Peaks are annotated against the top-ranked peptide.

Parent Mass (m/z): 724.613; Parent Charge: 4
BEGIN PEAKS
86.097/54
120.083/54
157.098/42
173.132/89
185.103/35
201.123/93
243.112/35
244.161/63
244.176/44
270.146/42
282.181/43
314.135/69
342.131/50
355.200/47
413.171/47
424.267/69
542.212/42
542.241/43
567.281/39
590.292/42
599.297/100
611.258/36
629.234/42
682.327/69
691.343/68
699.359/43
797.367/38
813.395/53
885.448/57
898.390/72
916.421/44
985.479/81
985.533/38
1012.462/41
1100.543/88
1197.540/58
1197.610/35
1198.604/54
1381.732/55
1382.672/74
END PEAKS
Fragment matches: imm. L/I at 86.10, b(2)+ at 201.12, y(2)+ at 244.16, b(3)-H2O+ at 270.15, internal SPE at 314.14, y(10)-NH3++ at 542.24, y(11)-H2O++ at 590.29, y(11)++ at 599.30, b(6)-H2O+ at 611.26, internal PEDAES at 629.23, y(13)-H2O++ at 682.33, y(13)++ at 691.34, y(6)+ at 699.36, y(7)+ at 813.40, b(9)-H2O+ at 898.39, y(9)+ at 985.48, y(10)+ at 1100.54, b(12)-H2O+ at 1197.54
Call: SLSPEDAESLSVLSVPSPDTANQEPTPK
Confidence: fairly confident
Modifications: none; Elemental formula: C123H199N31O49; Monoisotopic mass: 2894.4033 Da; Cleavages seen: 8 of 27; Measured neutral mass: 2894.423 Da

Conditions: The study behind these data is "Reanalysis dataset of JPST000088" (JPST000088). The sample was obtained from Homo sapiens. Raw data were re-searched with three search engines and a combined score under target-decoy FDR control. Runs are repeated analyses of the same fibroblast line, with no experimental groups. The enzyme used for digestion was trypsin. The instrument used was TripleTOF 5600.